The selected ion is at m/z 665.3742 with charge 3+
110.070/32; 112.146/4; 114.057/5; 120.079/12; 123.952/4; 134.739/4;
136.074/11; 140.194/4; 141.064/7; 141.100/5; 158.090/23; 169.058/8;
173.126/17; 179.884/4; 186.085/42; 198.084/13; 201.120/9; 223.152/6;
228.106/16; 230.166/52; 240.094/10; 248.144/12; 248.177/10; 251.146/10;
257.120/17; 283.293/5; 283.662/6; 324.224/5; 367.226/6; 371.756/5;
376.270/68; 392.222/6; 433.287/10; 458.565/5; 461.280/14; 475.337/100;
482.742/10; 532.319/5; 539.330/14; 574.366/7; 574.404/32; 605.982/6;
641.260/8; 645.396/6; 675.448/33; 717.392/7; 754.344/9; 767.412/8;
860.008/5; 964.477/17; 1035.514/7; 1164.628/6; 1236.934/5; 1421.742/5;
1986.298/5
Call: NAAPILHLSGMDVTVVK[TMT6plex] (confidence 99%)
Molecular formula: C86[13C]4H153N22[15N]O25S; Monoisotopic mass: 1993.1233 Da; Precursor mass error: -11.3 ppm; Observed mass: 1993.101 Da; Residues the ladder does not order: N1-A2, P4-H7, S9-V13
Labelled peaks:
  475.337 y2
  376.270 y1
  230.166 whole tag
  186.085 b2
  675.448 y4
  574.404 y3
  110.070 imm. H
  158.090 a2
  257.120 b3
  173.126 LS-CO internal
  461.280 PILH internal
  251.146 LH internal
  240.094 b3-NH3
  201.120 LS internal
  169.058 b2-NH3
  717.392 b7
  574.366 PILHL internal
  1164.628 y9
  223.152 LH-CO internal
  324.224 PIL internal

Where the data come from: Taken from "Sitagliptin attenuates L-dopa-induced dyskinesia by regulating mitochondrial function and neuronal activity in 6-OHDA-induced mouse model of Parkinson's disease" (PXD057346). In terms of species, the sample is from Mus musculus. The protease used was trypsin. The mass spectrometer used was Orbitrap Exploris 240, with HCD as the fragmentation method.